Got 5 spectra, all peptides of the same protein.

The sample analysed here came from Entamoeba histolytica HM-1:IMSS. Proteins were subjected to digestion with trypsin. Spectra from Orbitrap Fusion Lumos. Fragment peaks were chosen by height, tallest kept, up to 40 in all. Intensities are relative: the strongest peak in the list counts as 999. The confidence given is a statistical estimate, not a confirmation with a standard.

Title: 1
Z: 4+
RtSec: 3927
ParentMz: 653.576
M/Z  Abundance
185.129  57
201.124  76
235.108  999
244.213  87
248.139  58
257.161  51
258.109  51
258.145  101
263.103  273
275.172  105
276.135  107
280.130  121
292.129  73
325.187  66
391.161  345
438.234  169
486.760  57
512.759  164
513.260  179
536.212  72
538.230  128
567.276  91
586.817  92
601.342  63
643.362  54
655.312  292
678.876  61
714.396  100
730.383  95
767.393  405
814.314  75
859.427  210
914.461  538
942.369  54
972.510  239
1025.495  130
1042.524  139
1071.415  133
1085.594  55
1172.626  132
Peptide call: TAHNC(+57.02)TEQEIAALSIIEESNPKR, probability 99%
What each peak is:
486.76: y8 2+
536.21: b9 2+
586.82: y10 2+
601.34: y5
643.36: y11 2+
678.88: y12 2+
714.40: y13 2+
730.38: y6
814.31: b7
859.43: y7
942.37: b8
972.51: y8
1071.42: b9
1085.59: y9
1172.63: y10
Apparently also in the isolation window: DFQFISEYQK (2+), giving b2 263.10, y2 275.17, b3 391.16, y3 438.23, b4 538.23, y4 567.28, y6 767.39, y7 914.46, y8 1042.52

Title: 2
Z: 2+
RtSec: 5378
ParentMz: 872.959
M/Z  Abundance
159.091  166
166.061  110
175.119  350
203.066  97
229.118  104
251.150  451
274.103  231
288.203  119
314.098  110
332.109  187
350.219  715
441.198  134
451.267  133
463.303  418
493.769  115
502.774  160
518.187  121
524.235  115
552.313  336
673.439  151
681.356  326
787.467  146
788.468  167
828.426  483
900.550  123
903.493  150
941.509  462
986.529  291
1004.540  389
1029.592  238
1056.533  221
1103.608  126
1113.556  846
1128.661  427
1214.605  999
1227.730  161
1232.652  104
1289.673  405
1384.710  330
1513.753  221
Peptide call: SDEWVVELSLLEGLR, probability 99%
What each peak is:
159.09: imm. W
175.12: y1
203.07: b2
288.20: y2
314.10: b3-H2O
332.11: b3
518.19: b4
787.47: y7
900.55: y8
1029.59: y9
1128.66: y10
1227.73: y11

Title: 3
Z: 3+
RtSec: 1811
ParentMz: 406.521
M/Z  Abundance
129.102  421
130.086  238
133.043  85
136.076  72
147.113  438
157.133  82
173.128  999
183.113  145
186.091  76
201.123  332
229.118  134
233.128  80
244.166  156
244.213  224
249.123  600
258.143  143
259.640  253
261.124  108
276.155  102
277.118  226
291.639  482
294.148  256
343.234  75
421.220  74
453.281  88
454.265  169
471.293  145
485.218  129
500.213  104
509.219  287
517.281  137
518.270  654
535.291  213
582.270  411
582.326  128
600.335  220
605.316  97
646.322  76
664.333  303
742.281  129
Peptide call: SLC(+57.02)DHSLEEK, probability 99%
What each peak is:
129.10: y1-H2O
130.09: y1-NH3
133.04: imm. C(cam)
147.11: y1
173.13: a2
183.11: b2-H2O
201.12: b2
258.14: y2-H2O
276.16: y2
500.21: y8-H2O 2+
509.22: y8 2+
605.32: y5

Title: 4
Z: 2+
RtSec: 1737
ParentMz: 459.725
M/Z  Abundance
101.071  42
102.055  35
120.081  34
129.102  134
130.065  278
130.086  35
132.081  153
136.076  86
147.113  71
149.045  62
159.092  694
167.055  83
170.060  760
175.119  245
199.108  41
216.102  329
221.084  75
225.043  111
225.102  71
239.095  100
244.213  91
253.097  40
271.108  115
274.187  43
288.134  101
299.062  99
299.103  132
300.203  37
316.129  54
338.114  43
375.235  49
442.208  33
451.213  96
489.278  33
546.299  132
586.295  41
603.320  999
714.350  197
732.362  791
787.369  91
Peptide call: WEGGNTVR, probability 99%
What each peak is:
102.06: imm. E
159.09: imm. W
175.12: y1
274.19: y2
288.13: a2
316.13: b2
375.24: y3
451.21: precursor-NH3 2+
489.28: y4
546.30: y5
586.30: y6-NH3
603.32: y6
714.35: y7-H2O
732.36: y7

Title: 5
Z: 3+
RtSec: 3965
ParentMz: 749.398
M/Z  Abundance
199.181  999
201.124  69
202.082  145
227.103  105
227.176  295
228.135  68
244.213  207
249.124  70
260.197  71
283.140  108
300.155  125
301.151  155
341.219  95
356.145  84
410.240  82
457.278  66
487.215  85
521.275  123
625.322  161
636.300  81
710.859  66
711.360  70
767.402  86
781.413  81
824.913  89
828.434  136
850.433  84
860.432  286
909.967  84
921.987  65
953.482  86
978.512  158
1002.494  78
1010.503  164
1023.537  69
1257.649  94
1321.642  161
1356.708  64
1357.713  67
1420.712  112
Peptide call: LINSVADIVNNDKTIDNM(+15.99)LK, probability 99%
What each peak is:
199.18: a2
202.08: int. NS
227.18: b2
228.14: int. IN
260.20: y2
283.14: int. NSV-H2O
300.16: int. ADI
301.15: int. NSV
341.22: b3
410.24: b4-H2O
457.28: y4-CH4SO
521.28: y4
636.30: y5
710.86: y12 2+
711.36: y12 2+ isotope
767.40: y13 2+
824.91: y14 2+
828.43: y15-CH4SO 2+
850.43: y7
860.43: y15 2+
909.97: y16 2+
953.48: y17 2+
978.51: y18-CH4SO 2+
1010.50: y18 2+
1257.65: y11-CH4SO
1321.64: y11
1356.71: y12-CH4SO
1357.71: y12-CH4SO isotope
1420.71: y12

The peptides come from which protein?
Alpha-1,4 glucan phosphorylase (EHI_096830, C4LWJ2).

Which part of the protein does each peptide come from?
WEGGNTVR (252-259), TAHNCTEQEIAALSIIEESNPKR (448-470), SDEWVVELSLLEGLR (541-555), SLCDHSLEEK (556-565), LINSVADIVNNDKTIDNMLK (659-678).

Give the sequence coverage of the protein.
That is 76 of 884 residues, so 9%.